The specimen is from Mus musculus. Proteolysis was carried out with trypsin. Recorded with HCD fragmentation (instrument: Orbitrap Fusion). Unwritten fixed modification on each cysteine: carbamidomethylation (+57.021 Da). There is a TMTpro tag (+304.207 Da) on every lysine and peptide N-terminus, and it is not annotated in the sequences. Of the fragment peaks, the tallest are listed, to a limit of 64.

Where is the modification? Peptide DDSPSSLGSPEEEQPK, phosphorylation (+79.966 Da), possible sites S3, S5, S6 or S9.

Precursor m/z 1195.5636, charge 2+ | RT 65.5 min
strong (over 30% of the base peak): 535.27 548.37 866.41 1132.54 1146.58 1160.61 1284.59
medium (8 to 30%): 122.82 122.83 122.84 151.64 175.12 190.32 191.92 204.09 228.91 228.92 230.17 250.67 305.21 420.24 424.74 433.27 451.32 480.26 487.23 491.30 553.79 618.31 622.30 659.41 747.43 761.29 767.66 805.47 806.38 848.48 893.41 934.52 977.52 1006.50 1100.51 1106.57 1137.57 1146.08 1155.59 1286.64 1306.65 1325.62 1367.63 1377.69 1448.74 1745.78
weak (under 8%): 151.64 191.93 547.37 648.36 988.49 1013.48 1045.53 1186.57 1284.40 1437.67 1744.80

DDSPSSLGS(ph)PEEEQPK, modified at S9. The assignment to S9 agrees with b(6) at 893.41 and b(7) at 1006.50, while the assignment to S6 does not. Checked against b(5) at 806.38, b(6) at 893.41 and b(7) at 1006.50: S9 fits, no fit for S5. S9 accounts for b(3) at 622.30, b(5) at 806.38 and b(7) at 1006.50, which S3 cannot do.

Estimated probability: 0.99
Identified fragments:
intact tag 305.21
b(1) 420.24
y(1) 451.32
b(2) 535.27
y(2) 548.37
b(3) 622.30
y(3)-17 659.41
y(4) 805.47
b(5) 806.38
b(6) 893.41
y(5) 934.52
b(7)-18 988.49
b(7) 1006.50
b(8)-18 1045.53
b(9)-98 1132.54
prec-98^2 1146.58
y(7) 1160.61
prec-18^2 1186.57
y(9)-98 1286.64
b(14)-98 1744.80